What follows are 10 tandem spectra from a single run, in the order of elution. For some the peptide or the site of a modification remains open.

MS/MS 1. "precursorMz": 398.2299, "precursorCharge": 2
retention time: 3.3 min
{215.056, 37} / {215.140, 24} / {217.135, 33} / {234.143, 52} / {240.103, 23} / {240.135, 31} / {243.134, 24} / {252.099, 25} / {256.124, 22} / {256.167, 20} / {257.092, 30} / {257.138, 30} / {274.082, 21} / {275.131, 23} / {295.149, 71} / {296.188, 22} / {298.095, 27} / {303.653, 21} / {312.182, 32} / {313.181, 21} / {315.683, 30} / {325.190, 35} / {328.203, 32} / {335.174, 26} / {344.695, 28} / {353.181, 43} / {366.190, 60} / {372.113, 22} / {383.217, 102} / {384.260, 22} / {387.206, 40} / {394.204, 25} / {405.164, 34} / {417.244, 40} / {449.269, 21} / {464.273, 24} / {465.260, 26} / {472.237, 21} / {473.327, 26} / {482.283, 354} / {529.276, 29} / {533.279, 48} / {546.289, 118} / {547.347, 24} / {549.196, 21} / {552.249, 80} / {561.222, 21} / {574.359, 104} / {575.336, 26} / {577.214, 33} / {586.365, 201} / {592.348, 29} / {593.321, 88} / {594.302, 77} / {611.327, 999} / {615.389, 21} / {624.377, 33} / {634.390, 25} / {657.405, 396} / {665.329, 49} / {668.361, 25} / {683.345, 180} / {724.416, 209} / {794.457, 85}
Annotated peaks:
y5+ 611.327
y4+ 482.283
y6+ 724.416
y3+ 383.217
y5-H2O+ 593.321
y5-NH3+ 594.302
y2-NH3+ 295.149
y3-NH3+ 366.190
y2+ 312.182
y4-NH3+ 465.260
internal LE-CO 215.140
internal LE 243.134
y4-H2O+ 464.273
Best hit: ALEVAHR
Conf.: highly likely, 95%
Runners-up: none close
PTMs: none | Chemical formula: C34H58N12O10 | Monoisotopic mass: 794.4399 Da | Bond coverage: 5 of 6

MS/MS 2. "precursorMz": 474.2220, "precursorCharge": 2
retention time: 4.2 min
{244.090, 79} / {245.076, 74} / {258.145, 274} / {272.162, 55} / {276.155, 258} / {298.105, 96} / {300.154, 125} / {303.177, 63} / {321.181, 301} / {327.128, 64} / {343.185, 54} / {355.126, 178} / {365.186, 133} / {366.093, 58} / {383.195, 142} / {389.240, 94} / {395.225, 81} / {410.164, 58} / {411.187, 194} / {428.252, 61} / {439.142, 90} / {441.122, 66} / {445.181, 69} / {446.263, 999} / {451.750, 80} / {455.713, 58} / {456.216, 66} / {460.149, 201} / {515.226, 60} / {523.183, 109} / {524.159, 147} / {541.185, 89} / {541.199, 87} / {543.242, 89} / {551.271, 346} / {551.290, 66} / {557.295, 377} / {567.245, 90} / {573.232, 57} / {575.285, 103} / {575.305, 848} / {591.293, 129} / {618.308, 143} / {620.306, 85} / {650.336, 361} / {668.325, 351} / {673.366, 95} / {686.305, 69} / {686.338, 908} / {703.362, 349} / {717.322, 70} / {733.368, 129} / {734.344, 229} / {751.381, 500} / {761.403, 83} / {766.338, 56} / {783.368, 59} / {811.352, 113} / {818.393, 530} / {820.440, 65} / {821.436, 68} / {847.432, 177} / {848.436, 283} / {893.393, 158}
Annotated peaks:
y4+ 446.263
y6-NH3+ 686.338
y5+ 575.305
y7+ 818.393
y5-H2O+ 557.295
y6+ 703.362
y2-H2O+ 258.145
y2+ 276.155
b3-H2O+ 355.126
internal EGI 300.154
y3+ 389.240
b5-H2O+ 541.185
b2+ 245.076
y4-H2O+ 428.252
y6-H2O++ 343.185
Best hit: EDQEGIEK
Conf.: almost certain, 98%
Runners-up: none close
PTMs: none | Chemical formula: C38H62N10O18 | Monoisotopic mass: 946.4244 Da | Bond coverage: 6 of 7

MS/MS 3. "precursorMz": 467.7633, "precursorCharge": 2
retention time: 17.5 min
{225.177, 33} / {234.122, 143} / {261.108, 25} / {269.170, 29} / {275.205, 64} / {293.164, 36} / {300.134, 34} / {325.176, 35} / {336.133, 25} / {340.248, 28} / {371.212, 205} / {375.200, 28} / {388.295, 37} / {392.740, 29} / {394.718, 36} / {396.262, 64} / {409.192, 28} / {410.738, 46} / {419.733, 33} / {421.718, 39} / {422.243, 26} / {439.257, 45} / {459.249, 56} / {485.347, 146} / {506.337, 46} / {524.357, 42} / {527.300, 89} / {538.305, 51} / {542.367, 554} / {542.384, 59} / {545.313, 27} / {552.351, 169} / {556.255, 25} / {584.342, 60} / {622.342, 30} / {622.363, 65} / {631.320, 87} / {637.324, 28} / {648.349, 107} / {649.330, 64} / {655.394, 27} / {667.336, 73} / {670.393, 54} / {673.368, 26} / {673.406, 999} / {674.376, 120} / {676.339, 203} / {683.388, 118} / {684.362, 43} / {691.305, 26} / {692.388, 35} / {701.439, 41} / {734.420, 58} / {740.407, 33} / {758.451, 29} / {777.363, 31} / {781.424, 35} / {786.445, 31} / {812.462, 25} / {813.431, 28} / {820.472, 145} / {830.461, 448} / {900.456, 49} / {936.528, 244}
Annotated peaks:
y6+ 673.406
y5+ 542.367
y4+ 485.347
y7+ 820.472
a2+ 234.122
y2+ 275.205
internal GPLK 396.262
precursor-NH3++ 459.249
y7++ 410.738
y3+ 388.295
Best hit: NFMGPLKK
Conf.: highly likely, 95%
Runners-up: none close
PTMs: none | Chemical formula: C43H71N11O10S | Monoisotopic mass: 933.5106 Da | Bond coverage: 6 of 7

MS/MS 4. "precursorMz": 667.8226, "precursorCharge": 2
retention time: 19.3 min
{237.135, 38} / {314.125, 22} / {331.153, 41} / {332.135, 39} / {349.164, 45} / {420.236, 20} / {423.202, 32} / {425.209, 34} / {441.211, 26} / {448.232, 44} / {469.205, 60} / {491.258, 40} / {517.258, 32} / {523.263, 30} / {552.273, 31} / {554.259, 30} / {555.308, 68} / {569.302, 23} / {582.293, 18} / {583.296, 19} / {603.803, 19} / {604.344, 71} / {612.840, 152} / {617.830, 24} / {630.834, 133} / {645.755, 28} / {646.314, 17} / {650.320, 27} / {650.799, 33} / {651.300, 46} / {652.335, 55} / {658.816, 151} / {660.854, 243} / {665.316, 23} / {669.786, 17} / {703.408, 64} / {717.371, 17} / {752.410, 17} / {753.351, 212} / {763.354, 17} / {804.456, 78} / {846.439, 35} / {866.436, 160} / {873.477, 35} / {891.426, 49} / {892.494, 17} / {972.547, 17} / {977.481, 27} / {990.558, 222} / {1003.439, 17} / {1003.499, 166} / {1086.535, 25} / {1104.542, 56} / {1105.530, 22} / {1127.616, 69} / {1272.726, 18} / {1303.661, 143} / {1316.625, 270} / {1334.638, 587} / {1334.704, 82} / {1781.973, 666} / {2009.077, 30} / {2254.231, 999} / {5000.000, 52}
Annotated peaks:
precursor+ 1334.638
y6+ 753.351
y8+ 1003.499
y7+ 866.436
precursor-H2O++ 658.816
b4+ 469.205
y9+ 1104.542
y7-NH3++ 425.209
y4+ 523.263
a4+ 441.211
y9-H2O+ 1086.535
b5+ 582.293
Best hit: ETTHLTEFNSR
Conf.: highly likely, 90%
Runners-up: none close
PTMs: none | Chemical formula: C56H87N17O21 | Monoisotopic mass: 1333.6262 Da | Bond coverage: 5 of 10

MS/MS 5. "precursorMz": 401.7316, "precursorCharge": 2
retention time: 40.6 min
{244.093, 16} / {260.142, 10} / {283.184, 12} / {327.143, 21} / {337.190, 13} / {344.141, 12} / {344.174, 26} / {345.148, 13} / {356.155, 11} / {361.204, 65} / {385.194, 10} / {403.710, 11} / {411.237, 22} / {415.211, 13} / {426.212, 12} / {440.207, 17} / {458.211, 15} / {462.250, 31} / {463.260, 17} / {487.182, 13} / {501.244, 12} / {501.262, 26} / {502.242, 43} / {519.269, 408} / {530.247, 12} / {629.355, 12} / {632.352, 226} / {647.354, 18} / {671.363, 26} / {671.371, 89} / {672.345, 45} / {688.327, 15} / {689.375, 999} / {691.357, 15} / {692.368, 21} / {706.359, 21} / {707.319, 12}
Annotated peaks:
y6+ 689.375
y4+ 519.269
y5+ 632.352
y2+ 361.204
y6-NH3+ 672.345
y4-NH3+ 502.242
y3+ 462.250
y4-H2O+ 501.262
y2-NH3+ 344.174
y6-H2O+ 671.363
y4++ 260.142
Best hit: LGLGTWR
Conf.: highly likely, 95%
Runners-up: none close
PTMs: none | Chemical formula: C37H59N11O9 | Monoisotopic mass: 801.4497 Da | Bond coverage: 5 of 6

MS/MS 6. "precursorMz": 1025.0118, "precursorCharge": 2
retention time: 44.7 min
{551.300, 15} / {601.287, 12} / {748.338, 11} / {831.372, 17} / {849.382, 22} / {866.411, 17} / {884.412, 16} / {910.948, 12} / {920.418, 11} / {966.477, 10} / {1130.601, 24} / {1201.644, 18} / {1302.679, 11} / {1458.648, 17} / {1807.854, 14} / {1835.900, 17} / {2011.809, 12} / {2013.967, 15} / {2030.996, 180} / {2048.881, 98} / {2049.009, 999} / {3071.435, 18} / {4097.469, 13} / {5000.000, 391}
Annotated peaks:
precursor+ 2049.009
y7-NH3+ 849.382
y7+ 866.411
y16+ 1807.854
Best hit: QINEIGDGKEVYIC(cam)TPGR
Conf.: about even, 60%
Runners-up: something unlisted [about even, 40%]

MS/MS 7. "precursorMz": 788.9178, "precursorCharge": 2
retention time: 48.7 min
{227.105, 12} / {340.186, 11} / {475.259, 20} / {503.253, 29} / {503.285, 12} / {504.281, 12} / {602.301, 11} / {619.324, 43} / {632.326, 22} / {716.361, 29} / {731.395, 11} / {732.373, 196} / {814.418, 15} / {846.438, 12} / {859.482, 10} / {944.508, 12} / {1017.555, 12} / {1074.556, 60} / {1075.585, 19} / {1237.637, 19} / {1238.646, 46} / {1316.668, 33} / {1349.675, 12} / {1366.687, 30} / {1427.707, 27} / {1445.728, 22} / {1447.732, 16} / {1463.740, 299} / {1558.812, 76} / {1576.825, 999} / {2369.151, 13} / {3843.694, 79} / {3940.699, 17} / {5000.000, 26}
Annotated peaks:
precursor+ 1576.825
y12+ 1463.740
y12++ 732.373
b9+ 1074.556
b11+ 1316.668
y12-H2O+ 1445.728
y5+ 632.326
y4+ 503.285
y10++ 602.301
Best hit: LFIQDLNTELENK
Conf.: highly likely, 90%
Runners-up: IKETMKDVEDLQK [less likely, 5%]
PTMs: none | Chemical formula: C70H113N17O24 | Monoisotopic mass: 1575.8144 Da | Bond coverage: 5 of 12

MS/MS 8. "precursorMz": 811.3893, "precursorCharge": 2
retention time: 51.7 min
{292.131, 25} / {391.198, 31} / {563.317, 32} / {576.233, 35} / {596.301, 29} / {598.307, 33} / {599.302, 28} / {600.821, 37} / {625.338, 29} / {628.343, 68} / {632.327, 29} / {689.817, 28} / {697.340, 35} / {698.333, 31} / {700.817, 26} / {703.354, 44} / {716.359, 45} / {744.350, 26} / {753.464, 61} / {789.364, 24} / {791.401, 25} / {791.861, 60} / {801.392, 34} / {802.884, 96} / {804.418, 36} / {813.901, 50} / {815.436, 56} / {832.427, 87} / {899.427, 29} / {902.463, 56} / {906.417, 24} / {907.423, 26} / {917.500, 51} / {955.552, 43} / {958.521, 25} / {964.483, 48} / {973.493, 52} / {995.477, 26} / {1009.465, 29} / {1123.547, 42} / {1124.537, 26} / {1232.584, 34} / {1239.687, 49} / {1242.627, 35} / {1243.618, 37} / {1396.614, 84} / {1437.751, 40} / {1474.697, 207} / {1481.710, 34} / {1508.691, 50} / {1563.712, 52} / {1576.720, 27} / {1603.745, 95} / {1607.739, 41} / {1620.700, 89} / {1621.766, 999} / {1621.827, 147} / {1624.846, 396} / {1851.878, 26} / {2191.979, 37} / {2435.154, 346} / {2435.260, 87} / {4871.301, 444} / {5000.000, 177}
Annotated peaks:
precursor+ 1621.766
y13+ 1474.697
y8+ 917.500
b5+ 576.233
y5+ 632.327
Best hit: FPTDDETLAEENLK
Conf.: more likely than not, 80%
Runners-up: something unlisted [less likely, 20%]

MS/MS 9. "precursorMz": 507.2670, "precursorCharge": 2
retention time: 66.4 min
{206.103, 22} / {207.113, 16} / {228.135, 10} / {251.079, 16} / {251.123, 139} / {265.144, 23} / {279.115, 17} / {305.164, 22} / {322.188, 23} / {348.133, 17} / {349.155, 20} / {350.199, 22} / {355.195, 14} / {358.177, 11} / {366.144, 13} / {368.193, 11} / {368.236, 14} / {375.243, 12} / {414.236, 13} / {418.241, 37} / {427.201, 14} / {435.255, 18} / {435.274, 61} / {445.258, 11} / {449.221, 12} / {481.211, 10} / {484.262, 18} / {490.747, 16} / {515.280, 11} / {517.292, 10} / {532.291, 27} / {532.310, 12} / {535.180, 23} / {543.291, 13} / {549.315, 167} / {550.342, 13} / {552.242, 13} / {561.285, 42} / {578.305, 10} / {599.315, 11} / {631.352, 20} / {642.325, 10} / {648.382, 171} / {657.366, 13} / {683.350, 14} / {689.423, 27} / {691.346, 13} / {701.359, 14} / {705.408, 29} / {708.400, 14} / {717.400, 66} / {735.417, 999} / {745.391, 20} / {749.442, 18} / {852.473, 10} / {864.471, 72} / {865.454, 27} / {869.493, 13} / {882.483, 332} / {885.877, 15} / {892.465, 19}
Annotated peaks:
y6+ 735.417
y7+ 882.483
y5+ 648.382
a2+ 251.123
y7-H2O+ 864.471
y6-H2O+ 717.400
y7-NH3+ 865.454
y5-NH3+ 631.352
b2+ 279.115
b3-H2O+ 348.133
b3+ 366.144
Best hit: MFSPFKTR
Conf.: about even, 45%
Runners-up: something unlisted [about even, 55%]

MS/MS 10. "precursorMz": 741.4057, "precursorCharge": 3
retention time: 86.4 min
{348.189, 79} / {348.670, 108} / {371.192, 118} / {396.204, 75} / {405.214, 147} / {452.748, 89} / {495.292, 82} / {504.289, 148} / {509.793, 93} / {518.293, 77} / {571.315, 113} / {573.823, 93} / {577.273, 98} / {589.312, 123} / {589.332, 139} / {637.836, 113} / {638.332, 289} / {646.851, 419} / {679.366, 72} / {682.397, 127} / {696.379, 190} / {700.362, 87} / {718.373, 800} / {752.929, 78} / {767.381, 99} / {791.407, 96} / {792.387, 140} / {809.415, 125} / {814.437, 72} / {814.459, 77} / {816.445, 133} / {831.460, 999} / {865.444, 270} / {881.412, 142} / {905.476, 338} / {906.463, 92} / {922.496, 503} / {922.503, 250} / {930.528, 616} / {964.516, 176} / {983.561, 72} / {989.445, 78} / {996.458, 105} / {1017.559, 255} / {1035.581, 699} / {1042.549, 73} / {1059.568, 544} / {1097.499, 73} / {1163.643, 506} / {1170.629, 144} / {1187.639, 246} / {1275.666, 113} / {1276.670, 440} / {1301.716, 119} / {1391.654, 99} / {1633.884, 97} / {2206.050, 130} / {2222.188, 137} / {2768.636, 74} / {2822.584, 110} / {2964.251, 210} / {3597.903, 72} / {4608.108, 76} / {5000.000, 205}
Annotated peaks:
y7+ 831.460
y6+ 718.373
b9+ 1035.581
y8+ 930.528
y9+ 1059.568
b10+ 1163.643
b11-NH3++ 638.332
b9-H2O+ 1017.559
y10+ 1187.639
b12++ 696.379
y10-NH3+ 1170.629
precursor+ 2222.188
y14++ 816.445
b11-H2O++ 637.836
y6-H2O+ 700.362
b9++ 518.293
y9-NH3+ 1042.549
y7-NH3+ 814.437
Best hit: (pyro)-QTLKHALLM(ox)QEVIQQLSSR
Conf.: more likely than not, 80%
Runners-up: (pyro)-QTLKH(ox)ALLMQEVIQQLSSR [less likely, 10%]

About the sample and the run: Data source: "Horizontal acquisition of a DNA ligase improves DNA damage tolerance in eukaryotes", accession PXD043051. Species of origin: Adineta vaga. Conditions of this sample: material: whole animal soluble protein extract. The digesting enzyme was trypsin. Instrument used: timsTOF Pro.